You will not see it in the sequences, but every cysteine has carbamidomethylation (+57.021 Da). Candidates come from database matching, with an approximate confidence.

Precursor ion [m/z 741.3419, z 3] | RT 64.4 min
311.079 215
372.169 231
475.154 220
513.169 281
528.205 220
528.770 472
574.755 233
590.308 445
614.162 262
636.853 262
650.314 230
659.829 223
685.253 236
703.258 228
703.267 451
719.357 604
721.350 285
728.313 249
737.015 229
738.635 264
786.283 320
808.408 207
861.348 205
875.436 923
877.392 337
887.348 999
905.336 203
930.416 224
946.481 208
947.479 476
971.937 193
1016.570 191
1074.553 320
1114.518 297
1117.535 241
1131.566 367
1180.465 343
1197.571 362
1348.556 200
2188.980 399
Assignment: CGGAEDITTWGQAGVEGSLADK (strong, 90%)
Modified residues: only the fixed ones
Elemental formula: C92H144N26O36S
Precursor error: +3.7 ppm
Backbone bonds with an ion: 8 of 21
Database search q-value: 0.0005
Fragment annotation: {"475.154": "b5", "528.770": "y11-H2O(2+)", "590.308": "y6", "650.314": "y13-H2O(2+)", "685.253": "b7-H2O", "703.267": "b7", "719.357": "y7", "808.408": "y16-NH3(2+)", "875.436": "y9", "887.348": "b9-H2O", "946.481": "y10", "1074.553": "y11", "1114.518": "y12-NH3", "1131.566": "y12"}

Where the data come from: Proteolysis was carried out with trypsin. Tandem mass spectra were obtained on timsTOF Pro.